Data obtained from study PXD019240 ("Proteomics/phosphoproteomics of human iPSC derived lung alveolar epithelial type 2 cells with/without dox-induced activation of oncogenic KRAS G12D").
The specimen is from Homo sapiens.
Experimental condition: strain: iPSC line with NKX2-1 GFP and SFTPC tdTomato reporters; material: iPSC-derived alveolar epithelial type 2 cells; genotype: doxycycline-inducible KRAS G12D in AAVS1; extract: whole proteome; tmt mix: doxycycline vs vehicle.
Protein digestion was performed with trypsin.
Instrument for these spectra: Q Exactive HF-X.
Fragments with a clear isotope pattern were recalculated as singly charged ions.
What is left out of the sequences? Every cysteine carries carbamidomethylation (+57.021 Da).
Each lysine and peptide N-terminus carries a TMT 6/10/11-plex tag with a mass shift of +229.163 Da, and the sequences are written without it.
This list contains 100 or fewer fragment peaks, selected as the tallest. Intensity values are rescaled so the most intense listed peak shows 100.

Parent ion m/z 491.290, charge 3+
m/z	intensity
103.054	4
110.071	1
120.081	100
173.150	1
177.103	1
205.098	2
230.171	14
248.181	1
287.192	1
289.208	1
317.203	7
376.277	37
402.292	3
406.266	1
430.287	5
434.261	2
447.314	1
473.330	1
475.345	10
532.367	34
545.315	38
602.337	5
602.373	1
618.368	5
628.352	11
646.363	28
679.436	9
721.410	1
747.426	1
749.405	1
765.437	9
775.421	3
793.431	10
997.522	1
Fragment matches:
y1 376.277
y2 475.345
y3 532.367
y4 679.436
b1 317.203
b2 430.287
b3 545.315
b4 646.363
b5 793.431
b7 997.522
b4-H2O 628.352
b5-H2O 775.421
a1 289.208
a2 402.292
a4 618.368
a5 765.437
FG-CO internal 177.103
FG internal 205.098
F immonium 120.081
cleaved tag 230.171
Best candidate: SIDTFFGVK 0.99
Modifications: only the fixed ones
Share of listed intensity explained: 93%
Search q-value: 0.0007
Protein: Ribonuclease H2 subunit B (RNASEH2B, Q5TBB1)
Protein positions: 296-304
Organism: Homo sapiens
Precursor neutral mass: 1470.848 Da